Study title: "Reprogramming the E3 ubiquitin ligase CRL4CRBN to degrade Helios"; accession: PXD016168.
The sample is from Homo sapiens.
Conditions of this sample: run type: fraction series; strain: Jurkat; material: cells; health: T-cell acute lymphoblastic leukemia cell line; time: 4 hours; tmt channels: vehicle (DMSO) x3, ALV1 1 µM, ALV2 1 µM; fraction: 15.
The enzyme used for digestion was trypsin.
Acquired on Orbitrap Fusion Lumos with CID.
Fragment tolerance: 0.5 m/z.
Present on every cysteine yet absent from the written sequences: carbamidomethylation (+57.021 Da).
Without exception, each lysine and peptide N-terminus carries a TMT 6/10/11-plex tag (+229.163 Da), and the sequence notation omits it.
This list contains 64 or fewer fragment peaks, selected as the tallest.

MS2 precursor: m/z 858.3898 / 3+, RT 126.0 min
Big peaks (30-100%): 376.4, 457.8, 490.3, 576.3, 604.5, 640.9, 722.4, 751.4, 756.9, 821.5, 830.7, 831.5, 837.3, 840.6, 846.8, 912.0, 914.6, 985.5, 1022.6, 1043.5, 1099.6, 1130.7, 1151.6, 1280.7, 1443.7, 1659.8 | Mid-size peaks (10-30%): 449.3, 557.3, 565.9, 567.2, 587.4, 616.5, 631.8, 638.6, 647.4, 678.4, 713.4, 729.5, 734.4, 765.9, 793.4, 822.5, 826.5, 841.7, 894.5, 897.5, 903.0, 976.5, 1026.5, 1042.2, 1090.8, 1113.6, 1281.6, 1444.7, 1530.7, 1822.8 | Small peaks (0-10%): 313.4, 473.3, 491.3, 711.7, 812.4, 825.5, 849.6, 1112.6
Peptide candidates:
1) WDFDTQEEYSEYM(ox)NNK | confident
Modifications: oxidation on M13
Molecular formula: C108[13C]8H163N23[15N]2O39S
Calculated monoisotopic mass: 2572.1470 Da
Error: +0.2 ppm
Share of listed intensity explained: 81%
Bonds covered: 13 of 15
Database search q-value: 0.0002
Neutral mass: 2572.148 Da
Order taken from the database: W1-F3
Peak identities: y1 (376.4), y2 (490.3), y3 (604.5), y4 (751.4), y5 (914.6), y5++ (457.8), y6 (1043.5), y7 (1130.7), y7++ (565.9), y8++ (647.4), y9++ (711.7), y11++ (840.6), b3 (678.4), b4 (793.4), b5 (894.5), b6 (1022.6), b7 (1151.6), b8 (1280.7), b8++ (640.9), b9 (1443.7), b9++ (722.4), b10 (1530.7), b10++ (765.9), b11 (1659.8), b11++ (830.7), b12 (1822.8), b12++ (912.0), b13++ (985.5), b15++ (1099.6), y2-NH3 (473.3), y3-NH3 (587.4), y4-NH3 (734.4), y5-NH3 (897.5), y6-NH3 (1026.5), y7-H2O (1112.6), y7-NH3 (1113.6), b8-H2O++ (631.8), b9-H2O++ (713.4), b10-H2O++ (756.9), b11-H2O++ (821.5), b12-H2O++ (903.0), b13-H2O++ (976.5), y2 13C (491.3), b8 13C (1281.6), b9 13C (1444.7)